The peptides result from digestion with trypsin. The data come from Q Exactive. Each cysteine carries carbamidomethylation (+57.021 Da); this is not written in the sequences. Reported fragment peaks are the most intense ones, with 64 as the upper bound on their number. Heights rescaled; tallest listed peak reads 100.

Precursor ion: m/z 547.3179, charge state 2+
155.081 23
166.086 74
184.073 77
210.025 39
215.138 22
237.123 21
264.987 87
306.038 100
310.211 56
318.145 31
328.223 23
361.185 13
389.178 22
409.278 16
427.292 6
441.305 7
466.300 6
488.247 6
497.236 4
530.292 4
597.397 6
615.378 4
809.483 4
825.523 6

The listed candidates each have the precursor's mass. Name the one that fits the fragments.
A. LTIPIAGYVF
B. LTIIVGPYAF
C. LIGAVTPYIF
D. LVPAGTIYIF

It is B, LTIIVGPYAF. Ion matches (b and y): 3 for A, 7 for B, 1 for C and 2 for D.

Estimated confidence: 99%
Assigned peaks: 166.086: y1, 215.138: b2, 237.123: y2, 310.211: b3-H2O, 318.145: GPY internal, 328.223: b3, 389.178: GPYA internal, 427.292: TIIV internal, 441.305: b4, 497.236: y4, 597.397: b6